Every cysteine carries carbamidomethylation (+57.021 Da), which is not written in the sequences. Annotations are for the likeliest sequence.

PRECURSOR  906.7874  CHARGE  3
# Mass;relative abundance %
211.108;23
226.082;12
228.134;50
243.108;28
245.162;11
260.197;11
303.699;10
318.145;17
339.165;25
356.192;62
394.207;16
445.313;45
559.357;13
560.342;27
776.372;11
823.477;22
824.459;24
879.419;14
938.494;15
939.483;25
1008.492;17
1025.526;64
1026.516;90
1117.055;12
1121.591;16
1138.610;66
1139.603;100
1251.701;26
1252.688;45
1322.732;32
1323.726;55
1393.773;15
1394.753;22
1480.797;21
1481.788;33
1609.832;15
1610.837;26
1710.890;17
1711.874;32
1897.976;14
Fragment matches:
mz,ion
260.20,y2
445.31,y4
559.36,y5
938.49,y8
1025.53,y9
1138.61,y10
1251.70,y11
1322.73,y12
1393.77,y13
1480.80,y14
1609.83,y15
1710.89,y16
228.13,b2
356.19,b3
1008.49,y9-NH3
1121.59,y10-NH3
211.11,b2-NH3
339.17,b3-NH3
243.11,NQ internal
1481.79,y14 isotope
1610.84,y15 isotope
Sequence: LNQMSTFWTESAAILSDTYNGKIK - secure
PTMs: none | Formula: C121H188N30O39S | Error: +1.2 ppm | Intensity explained: 53% | Bonds covered: 14 of 23 | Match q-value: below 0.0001 | From protein: Maltose/maltodextrin ABC transporter, sugar-binding protein MalX (malX, Q8DT28) | Position in protein: 373-396 | Residues whose order the peaks leave open: L1-N2, M4-W8, D17-Y19, G21-K22, I23-K24

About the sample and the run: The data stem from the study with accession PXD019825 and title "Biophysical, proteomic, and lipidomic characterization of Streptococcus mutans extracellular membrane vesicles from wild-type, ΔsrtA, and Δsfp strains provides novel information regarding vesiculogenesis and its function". The sample analysed here came from Streptococcus mutans serotype C. Sample conditions: material: cytoplasmic membrane; medium: Terleckyj defined medium; genotype: srtA deletion. Cleavage enzyme: trypsin. Measured on Q Exactive HF.